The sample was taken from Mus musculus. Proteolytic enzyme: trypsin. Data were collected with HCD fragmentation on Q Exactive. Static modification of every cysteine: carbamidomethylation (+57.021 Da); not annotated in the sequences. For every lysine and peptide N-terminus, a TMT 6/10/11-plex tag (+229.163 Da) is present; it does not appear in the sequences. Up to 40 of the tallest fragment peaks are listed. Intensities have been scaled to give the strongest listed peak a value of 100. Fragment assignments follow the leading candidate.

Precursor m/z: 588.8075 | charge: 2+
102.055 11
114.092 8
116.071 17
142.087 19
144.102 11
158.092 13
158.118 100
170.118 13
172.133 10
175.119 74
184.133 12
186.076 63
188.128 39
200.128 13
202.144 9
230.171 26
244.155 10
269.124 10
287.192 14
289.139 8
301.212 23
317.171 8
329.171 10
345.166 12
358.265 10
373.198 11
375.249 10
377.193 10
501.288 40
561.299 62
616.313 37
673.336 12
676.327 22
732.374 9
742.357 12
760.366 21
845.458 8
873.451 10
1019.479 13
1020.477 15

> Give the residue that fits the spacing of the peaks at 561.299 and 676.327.
The peaks are 115.028 apart, matching aspartate (D) with residue mass 115.027.

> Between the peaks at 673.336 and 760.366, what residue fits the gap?
The spacing comes out at 87.030. That corresponds to serine (S), residue mass 87.032.

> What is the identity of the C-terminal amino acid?
Residue: arginine (R).

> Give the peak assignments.
175.119: y1 | 561.299: y5 | 676.327: y6 | 287.192: b1 | 501.288: b3 | 616.313: b4 | 673.336: b5 | 760.366: b6 | 873.451: b7 | 158.092: y1-NH3 | 742.357: b6-H2O | 358.265: a2 | 732.374: a6 | 845.458: a7 | 102.055: immonium E | 230.171: whole tag

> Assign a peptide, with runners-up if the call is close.
GVDDGSLER
Chance of being right: 99%
Could also be: none

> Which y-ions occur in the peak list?
y1, y5 and y6.

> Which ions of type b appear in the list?
b1, b3, b4, b5, b6 and b7.

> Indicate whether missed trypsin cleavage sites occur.
None were missed.